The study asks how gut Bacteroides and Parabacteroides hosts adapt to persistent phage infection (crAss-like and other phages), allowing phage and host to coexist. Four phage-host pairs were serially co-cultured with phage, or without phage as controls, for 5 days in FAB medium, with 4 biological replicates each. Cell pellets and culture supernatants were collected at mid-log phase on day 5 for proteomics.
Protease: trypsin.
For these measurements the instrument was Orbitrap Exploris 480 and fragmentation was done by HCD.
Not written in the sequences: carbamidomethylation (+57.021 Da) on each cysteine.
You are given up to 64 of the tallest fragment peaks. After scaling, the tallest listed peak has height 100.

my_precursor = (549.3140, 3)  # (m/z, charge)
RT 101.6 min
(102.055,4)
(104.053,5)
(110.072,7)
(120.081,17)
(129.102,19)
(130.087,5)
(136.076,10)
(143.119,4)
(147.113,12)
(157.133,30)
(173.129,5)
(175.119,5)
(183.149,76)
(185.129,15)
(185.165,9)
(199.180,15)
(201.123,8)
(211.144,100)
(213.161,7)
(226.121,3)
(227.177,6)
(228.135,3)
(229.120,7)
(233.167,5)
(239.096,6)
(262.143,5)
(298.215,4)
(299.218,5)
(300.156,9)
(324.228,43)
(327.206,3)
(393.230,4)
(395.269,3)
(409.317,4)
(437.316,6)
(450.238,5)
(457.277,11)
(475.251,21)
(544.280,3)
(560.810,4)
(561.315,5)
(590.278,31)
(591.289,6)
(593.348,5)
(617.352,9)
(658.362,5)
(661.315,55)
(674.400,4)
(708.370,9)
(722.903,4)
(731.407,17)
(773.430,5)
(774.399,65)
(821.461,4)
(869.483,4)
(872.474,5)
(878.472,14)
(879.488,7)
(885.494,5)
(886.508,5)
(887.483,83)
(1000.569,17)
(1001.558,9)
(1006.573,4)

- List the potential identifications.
  ALDILNKGIDSLAFR
Match probability: 0.99
Next best: none close

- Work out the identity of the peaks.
  - 175.119: y1
- 393.230: y3
- 593.348: y5
- 708.370: y6
- 821.461: y7
- 878.472: y8
- 1006.573: y9
- 560.810: y10^2+
- 617.352: y11^2+
- 731.407: y13^2+
- 185.129: b2
- 300.156: b3
- 722.903: y13-17^2+
- 157.133: a2
- 120.081: imm F
- 561.315: y10^2+ 13C

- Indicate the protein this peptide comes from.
  Methylmalonyl-CoA mutase small subunit (mutA, A0A414LG78, Bacteroides intestinalis), residues 100 to 114.